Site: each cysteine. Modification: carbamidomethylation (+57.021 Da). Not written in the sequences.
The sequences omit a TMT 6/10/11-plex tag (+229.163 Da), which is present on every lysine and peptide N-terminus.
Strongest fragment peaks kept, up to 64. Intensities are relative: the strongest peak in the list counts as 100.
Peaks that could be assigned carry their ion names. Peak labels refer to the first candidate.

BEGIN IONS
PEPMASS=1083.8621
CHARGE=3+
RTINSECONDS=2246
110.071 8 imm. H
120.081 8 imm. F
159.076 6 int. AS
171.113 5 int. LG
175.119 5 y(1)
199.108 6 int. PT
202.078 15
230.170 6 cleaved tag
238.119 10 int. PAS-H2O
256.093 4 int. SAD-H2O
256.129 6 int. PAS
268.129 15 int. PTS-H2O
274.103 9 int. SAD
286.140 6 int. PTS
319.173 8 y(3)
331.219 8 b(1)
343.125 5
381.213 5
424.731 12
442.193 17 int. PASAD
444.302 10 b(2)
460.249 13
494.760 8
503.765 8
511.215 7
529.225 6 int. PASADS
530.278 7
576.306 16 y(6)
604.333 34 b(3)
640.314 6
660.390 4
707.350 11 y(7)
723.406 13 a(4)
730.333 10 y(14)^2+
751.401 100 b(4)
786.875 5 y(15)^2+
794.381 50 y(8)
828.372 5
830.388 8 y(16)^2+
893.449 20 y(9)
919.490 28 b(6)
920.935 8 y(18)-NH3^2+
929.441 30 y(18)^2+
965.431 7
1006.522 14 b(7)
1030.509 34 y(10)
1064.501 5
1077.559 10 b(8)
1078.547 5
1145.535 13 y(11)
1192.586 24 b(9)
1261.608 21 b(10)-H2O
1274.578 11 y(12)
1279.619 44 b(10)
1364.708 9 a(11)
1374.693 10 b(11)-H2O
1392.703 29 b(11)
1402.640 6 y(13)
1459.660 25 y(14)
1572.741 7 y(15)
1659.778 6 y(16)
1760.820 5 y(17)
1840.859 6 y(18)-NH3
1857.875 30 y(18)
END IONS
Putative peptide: TLCFPASADSIPTSLGQEDHVSMGSISGR, 0.99
Modifications: only the fixed ones
Calculated monoisotopic mass: 3248.5645 Da
Bonds covered: 24 of 28
Order not fixed by the main ion series: P5-A6, G24-I26, S27-G28

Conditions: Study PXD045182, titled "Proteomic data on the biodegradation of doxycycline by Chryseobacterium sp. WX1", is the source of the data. The sample derives from Chryseobacterium sp. P567. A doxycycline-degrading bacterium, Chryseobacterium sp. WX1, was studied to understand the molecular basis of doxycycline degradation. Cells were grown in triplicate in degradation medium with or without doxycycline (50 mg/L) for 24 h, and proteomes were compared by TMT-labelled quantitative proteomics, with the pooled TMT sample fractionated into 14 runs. Recorded for this sample: strain: WX1; material: cells; time: 24 h; medium: doxycycline degradation medium. For digestion, trypsin was used. The instrument was Orbitrap Exploris 480, and the fragmentation method was HCD.